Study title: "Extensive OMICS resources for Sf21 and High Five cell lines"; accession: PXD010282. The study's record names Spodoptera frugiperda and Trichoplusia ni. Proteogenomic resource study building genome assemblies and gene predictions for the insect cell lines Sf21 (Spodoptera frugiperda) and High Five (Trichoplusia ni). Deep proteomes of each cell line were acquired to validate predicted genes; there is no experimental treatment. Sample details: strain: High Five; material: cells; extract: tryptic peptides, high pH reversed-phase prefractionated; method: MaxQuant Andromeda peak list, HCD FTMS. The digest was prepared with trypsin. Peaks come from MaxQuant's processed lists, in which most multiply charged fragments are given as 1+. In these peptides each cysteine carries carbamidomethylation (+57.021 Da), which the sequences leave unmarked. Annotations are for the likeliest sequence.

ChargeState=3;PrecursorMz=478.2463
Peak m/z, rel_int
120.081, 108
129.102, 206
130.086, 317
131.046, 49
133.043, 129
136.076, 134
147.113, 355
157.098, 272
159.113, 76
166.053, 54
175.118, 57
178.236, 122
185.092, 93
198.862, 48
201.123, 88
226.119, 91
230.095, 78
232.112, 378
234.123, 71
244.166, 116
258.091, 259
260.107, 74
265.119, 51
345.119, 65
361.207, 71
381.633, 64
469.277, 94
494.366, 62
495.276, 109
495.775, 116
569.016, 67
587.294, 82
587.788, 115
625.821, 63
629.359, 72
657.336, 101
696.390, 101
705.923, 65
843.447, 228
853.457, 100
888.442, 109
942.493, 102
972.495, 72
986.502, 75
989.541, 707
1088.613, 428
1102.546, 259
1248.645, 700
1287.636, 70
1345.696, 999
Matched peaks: 120.08 is F immonium | 129.10 is y1-H2O | 130.09 is y1-NH3 | 133.04 is C(cam) immonium | 147.11 is y1 | 157.10 is a2 | 185.09 is b2 | 230.10 is int PC-CO | 232.11 is int CV-CO | 258.09 is int PC | 260.11 is int CV | 345.12 is b3 | 361.21 is y3 | 495.28 is y8^2+ | 495.78 is y8^2+ M+1 | 989.54 is y8 | 1088.61 is y9 | 1248.65 is y10 | 1345.70 is y11
Best match: SPCVFIRPDVDK
P(correct): 99%
Modified residues: only the fixed ones
Elemental formula: C63H101N17O19S
Explained intensity: 66%
Precursor neutral mass: 1431.717 Da
Residues the ladder does not order: F5-D9, V10-D11